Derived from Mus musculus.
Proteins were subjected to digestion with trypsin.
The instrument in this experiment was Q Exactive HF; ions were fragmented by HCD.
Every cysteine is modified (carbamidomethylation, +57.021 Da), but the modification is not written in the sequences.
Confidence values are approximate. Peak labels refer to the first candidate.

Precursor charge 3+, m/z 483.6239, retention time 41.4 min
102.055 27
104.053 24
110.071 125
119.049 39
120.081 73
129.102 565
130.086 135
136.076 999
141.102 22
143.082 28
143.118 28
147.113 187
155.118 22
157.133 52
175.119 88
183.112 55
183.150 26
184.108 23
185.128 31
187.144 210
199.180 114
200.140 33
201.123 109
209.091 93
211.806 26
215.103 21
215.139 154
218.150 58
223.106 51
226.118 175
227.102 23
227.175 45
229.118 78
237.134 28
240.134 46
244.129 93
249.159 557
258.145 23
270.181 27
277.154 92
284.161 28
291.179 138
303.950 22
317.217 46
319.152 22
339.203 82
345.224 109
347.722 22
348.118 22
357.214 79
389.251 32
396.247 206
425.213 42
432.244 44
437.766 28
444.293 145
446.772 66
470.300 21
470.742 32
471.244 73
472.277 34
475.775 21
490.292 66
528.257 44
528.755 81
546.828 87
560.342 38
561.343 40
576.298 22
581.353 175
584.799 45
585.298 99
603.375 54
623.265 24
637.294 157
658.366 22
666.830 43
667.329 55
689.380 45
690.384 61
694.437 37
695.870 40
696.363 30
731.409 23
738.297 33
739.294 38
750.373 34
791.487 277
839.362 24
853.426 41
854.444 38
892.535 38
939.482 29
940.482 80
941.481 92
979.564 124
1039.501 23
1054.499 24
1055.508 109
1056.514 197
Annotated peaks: 110.071 is imm. H, 175.119 is y1, 226.118 is b2-18, 227.102 is b2-17, 244.129 is b2, 270.181 is int VAV, 291.179 is y5(2+), 339.203 is b3-18, 345.224 is y3, 347.722 is y6(2+), 357.214 is b3, 396.247 is y7(2+), 437.766 is y8-18(2+), 444.293 is y4, 446.772 is y8(2+), 470.300 is b4, 490.292 is y9(2+), 546.828 is y10(2+), 581.353 is y5, 603.375 is y11(2+), 694.437 is y6, 791.487 is y7, 892.535 is y8, 979.564 is y9
Possible sequences:
1) DKLLSTPLHVAVR (prob. 0.99)
Molecular formula: C65H113N19O18
Precursor error: -0.8 ppm
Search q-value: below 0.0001
Precursor neutral mass: 1447.850 Da